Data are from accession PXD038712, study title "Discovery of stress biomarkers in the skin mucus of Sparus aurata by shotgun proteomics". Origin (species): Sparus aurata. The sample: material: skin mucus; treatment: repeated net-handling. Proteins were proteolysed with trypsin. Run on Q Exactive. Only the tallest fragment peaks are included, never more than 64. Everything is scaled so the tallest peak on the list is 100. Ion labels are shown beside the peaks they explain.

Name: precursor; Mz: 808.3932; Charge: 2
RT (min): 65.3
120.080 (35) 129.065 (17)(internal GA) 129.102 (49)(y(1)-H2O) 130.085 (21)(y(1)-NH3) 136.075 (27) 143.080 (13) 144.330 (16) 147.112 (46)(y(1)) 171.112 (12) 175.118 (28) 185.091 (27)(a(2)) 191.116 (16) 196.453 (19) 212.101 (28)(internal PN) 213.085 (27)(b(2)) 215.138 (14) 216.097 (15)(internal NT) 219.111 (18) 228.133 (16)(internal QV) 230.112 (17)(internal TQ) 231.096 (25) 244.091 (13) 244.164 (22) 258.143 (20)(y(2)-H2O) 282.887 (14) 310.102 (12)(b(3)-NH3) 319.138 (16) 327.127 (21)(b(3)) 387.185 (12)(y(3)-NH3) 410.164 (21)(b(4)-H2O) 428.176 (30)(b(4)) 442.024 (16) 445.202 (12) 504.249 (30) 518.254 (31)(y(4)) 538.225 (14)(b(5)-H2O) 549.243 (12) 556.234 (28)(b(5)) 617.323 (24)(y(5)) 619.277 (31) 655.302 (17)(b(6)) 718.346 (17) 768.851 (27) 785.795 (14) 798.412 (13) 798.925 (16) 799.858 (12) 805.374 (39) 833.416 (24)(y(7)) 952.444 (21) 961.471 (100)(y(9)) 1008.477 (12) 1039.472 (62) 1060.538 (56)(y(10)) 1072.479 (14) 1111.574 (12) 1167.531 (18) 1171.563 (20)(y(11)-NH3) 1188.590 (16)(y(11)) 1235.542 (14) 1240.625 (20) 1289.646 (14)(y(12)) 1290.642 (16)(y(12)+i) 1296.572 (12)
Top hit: DPNTQVGACIVNQEK [almost certain, 99%]
Modifications: none; Molecular formula: C66H110N20O25S; Calculated monoisotopic mass: 1614.7672 Da; Precursor mass error: +2.9 ppm; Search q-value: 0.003; Measured neutral mass: 1614.772 Da; Residues the ladder does not order: D1-P2, G7-A8, C9-I10, N12-E14